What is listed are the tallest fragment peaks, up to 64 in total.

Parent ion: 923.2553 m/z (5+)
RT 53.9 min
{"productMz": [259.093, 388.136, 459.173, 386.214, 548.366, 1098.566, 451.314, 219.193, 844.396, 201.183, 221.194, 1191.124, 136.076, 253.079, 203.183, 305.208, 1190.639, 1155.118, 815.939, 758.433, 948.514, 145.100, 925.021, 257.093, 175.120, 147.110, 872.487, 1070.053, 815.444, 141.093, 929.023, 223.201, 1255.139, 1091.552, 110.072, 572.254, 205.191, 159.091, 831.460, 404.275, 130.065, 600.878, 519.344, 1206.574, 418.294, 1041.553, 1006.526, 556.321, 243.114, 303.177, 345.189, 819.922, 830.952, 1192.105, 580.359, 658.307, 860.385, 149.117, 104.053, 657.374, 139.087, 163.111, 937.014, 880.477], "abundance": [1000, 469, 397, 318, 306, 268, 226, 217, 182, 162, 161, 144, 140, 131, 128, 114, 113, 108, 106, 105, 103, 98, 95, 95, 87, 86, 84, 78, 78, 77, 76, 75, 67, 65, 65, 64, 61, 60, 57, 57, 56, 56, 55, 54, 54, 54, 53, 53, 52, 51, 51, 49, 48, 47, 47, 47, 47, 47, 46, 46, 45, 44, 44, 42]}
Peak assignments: y_1 = 451.314, y_2 = 548.366, y_4^2 = 519.344, y_5^2 = 600.878, y_8^2 = 758.433, y_9^2 = 815.939, y_10^2 = 872.487, y_11^2 = 929.023, y_12^3 = 657.374, b_3 = 345.189, b_6 = 658.307, b_7 = 844.396, imm. M = 104.053, imm. Y = 136.076, imm. W = 159.091, tag ion = 305.208
Sequences that fit:
1. TSRPESWPPSQNGDGYFQGDGFMTILIDGEEYGK[+304.2054]PK[+304.2054] (confidence 0.90)
Chemical formula: C192[13C]14H307N51[15N]2O65S
Explained intensity: 23%
Backbone bonds with an ion: 12 of 35
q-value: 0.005
Protein: Protein containing Polysaccharide lyase family 8, central (C7M84_023750, A0A423U2Y7)
Protein positions: 259-294
Organism: Penaeus vannamei
Order not shown by the fragments: T1-R3, P4-S6, P8-T24, G29-E31, G33-K34

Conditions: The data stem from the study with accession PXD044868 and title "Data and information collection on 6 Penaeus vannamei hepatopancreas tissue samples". The sample was prepared from Penaeus vannamei. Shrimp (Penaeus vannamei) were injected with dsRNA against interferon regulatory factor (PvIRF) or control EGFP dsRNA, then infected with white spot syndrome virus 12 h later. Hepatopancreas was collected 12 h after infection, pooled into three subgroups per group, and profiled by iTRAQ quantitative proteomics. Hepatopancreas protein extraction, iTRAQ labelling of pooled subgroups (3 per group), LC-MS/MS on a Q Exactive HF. The sample: material: hepatopancreas; treatment: white spot syndrome virus infection; time: 12 h post infection. Digestion: trypsin. Instrument | Q Exactive HF.